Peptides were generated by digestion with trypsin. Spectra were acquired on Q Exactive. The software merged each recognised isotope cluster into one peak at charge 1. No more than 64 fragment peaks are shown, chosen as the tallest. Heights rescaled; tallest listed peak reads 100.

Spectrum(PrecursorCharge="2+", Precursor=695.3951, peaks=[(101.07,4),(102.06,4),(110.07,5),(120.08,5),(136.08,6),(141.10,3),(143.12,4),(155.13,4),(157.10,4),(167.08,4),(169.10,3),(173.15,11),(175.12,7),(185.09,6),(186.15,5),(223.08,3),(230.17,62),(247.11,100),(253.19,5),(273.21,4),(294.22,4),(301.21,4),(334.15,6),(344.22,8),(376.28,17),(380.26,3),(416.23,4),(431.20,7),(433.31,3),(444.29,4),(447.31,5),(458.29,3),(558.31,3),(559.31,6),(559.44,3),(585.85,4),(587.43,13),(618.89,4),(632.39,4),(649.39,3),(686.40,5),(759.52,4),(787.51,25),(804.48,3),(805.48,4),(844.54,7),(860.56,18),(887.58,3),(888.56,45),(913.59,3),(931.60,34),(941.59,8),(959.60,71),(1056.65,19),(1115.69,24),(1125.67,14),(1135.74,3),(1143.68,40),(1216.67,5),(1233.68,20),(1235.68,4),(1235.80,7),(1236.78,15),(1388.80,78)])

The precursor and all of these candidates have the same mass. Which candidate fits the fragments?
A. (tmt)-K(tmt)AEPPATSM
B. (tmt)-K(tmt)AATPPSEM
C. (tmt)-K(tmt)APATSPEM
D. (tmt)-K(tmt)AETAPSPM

Best fit: D

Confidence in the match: very strong
Peak labels: [(102.06, "imm E"), (141.10, "int AP-CO"), (157.10, "int PS-CO"), (167.08, "int PS-H2O"), (169.10, "int AP"), (185.09, "int PS"), (230.17, "tag ion"), (247.11, "y2"), (334.15, "y3"), (431.20, "y4"), (559.44, "a1"), (587.43, "b1"), (686.40, "parent-H2O^2"), (759.52, "a3"), (787.51, "b3"), (860.56, "a4"), (888.56, "b4"), (931.60, "a5"), (941.59, "b5-H2O"), (959.60, "b5"), (1056.65, "b6"), (1115.69, "a7"), (1125.67, "b7-H2O"), (1143.68, "b7")]